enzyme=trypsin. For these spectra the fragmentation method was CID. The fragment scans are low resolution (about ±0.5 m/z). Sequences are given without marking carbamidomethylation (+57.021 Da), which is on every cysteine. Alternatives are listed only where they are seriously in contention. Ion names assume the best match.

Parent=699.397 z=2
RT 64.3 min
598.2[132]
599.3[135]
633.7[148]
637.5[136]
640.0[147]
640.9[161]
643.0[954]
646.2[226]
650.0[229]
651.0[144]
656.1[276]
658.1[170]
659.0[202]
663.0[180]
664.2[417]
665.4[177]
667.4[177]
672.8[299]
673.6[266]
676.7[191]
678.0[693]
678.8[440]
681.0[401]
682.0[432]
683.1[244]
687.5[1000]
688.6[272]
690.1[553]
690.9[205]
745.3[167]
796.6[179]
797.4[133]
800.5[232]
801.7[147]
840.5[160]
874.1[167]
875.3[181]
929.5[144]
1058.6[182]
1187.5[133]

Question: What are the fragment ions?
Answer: y7 (687.5) | y8 (800.5) | y9 (929.5) | y10 (1058.6) | y11 (1187.5) | y12^2 (643.0) | b5 (598.2) | precursor-H2O^2 (690.1) | y7 iso1 (688.6)

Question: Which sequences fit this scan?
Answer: LPEEELGGLVTLK
Probability correct: 99%

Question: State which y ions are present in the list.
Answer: y7, y8, y9, y10, y11 and y12.

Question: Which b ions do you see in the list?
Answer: b5.

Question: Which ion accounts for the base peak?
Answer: The ion y7 gives the peak at m/z 687.5; it corresponds to the last 7 residues (GGLVTLK), charge 1+.